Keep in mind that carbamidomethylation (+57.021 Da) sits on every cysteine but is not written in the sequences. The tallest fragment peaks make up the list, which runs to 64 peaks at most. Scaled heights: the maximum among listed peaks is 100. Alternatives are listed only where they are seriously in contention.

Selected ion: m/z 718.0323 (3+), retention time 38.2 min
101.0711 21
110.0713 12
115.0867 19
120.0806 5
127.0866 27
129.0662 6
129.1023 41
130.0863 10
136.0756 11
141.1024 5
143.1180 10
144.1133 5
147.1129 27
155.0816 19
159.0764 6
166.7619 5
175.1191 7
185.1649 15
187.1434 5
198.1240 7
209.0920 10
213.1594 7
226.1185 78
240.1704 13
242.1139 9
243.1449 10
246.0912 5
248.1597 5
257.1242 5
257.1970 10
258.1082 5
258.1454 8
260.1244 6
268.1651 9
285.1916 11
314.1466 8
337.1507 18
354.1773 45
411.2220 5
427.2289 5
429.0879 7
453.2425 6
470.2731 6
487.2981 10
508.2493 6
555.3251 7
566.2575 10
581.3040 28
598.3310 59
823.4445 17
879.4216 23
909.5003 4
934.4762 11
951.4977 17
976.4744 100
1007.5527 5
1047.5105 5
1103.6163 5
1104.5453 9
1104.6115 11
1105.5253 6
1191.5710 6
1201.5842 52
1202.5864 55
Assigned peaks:
147.1129 y1
248.1597 y2
411.2220 y3
879.4216 y7
976.4744 y8
1047.5105 y9
1201.5842 y11
285.1916 b2
470.2731 b4
598.3310 b5
823.4445 b7
951.4977 b8
129.1023 y1-H2O
130.0863 y1-NH3
268.1651 b2-NH3
453.2425 b4-NH3
581.3040 b5-NH3
934.4762 b8-NH3
144.1133 a1
257.1970 a2
127.0866 internal PG-CO
129.0662 internal GA
155.0816 internal PG
198.1240 internal QP-CO
226.1185 internal QP
257.1242 internal QQ
314.1466 internal GQQ
354.1773 internal QQP
427.2289 internal IGQQ
508.2493 internal PQQPG
566.2575 internal PPQQD
101.0711 immonium Q
136.0756 immonium Y
1202.5864 y11 M+1
Interpretation: [+43.0058]-KIGQQPQQPGAPPQQDYTK 0.99
Modifications: carbamylation on the N-terminus
Molecular formula: C93H146N28O31
Error: +1.9 ppm
Matched intensity: 75%
Source protein: Far upstream element-binding protein 2 (KHSRP, Q92945)
Location: 628-646
Neutral mass: 2151.075 Da
Order taken from the database: K1-I2, G3-Q4, P6-Q7, P9-G10, P13-D16

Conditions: The material is from Homo sapiens. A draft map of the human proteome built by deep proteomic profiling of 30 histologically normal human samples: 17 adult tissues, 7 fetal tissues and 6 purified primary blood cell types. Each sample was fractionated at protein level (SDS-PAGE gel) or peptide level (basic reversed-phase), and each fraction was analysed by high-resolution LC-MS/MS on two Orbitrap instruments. Experimental condition: clinical group: histologically normal; time: adult; material: CD8+ T cells; extract: SDS-PAGE gel protein fractionation; method: gel fractionation, LTQ Orbitrap Velos; fraction: 26. The digest was prepared with trypsin. Fragmentation mode: HCD.